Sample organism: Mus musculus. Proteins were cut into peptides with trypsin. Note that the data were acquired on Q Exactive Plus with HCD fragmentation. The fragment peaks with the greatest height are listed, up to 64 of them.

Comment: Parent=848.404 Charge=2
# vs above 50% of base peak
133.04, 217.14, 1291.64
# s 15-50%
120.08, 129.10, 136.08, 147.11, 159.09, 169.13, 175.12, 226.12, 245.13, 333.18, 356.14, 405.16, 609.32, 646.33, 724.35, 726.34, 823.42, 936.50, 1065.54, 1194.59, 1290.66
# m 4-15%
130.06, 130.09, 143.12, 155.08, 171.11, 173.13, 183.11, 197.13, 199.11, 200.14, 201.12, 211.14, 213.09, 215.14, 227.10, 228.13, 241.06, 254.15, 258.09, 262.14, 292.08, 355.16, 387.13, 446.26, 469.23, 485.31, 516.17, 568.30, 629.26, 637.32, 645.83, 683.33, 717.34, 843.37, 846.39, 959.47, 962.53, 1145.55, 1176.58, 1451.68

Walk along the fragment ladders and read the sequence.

The precursor appears at m/z 848.404 with charge 2+; its neutral mass is 1694.793 Da.

y ladder, starting at 19.018 for water plus a proton, read from the C-terminus:
y1 147.11: +128.09 = K
y2 262.14: +115.03 = D
y3 333.18: +71.04 = A
y4 446.26: +113.08 = L/I
y5 609.32: +163.06 = Y
y6 724.35: +115.03 = D
y7 823.42: +99.07 = V
y8 936.50: +113.08 = L/I
y9 1065.54: +129.04 = E
y10 1194.59: +129.05 = perhaps E
y11 1291.64: +97.05 = P
y12 1451.68: +160.04 = C(+57.02)
End of the y ladder to MH+: 244.12 = a gap that fits F + P, or L/I + M (order open)

The b ladder begins at 1.007 (a proton) and is read from the N-terminus:
b2 245.13: +244.12 = a gap that fits F + P, or L/I + M (order open)
b3 405.16: +160.03 = C(+57.02)

What the steps support is [244.12]C(cam)P[129.05]ELVDYLADK; they leave the rest open. Each L may be isoleucine.

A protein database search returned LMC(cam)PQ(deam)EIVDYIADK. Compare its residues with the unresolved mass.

244.12 Da is LM, whose residues add up to 244.125.
129.05 Da is Q(deam), whose residues add up to 129.043.
Its calculated mass is 1694.790 Da, and the precursor gives 1694.793.

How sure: 0.99
Fragment matches:
133.04 → immonium C(cam)
1291.64 → y11+
217.14 → a2+
823.42 → y7+
136.08 → immonium Y
245.13 → b2+
724.35 → y6+
609.32 → y5+
333.18 → y3+
405.16 → b3+
936.50 → y8+
1065.54 → y9+
147.11 → y1+
129.10 → y1-H2O+
646.33 → y11++
356.14 → int(PQ(deam)E)
1194.59 → y10+
726.34 → y12++
130.09 → y1-NH3+
262.14 → y2+
683.33 → int(PQ(deam)EIVD)
446.26 → y4+
469.23 → int(PQ(deam)EI)
227.10 → int(PQ(deam))
1451.68 → y12+
717.34 → y12-H2O++
199.11 → int(PQ(deam)-CO)
387.13 → int(C(cam)PQ(deam))
516.17 → int(C(cam)PQ(deam)E)
637.32 → y11-H2O++
1176.58 → y10-H2O+
292.08 → int(MC(cam))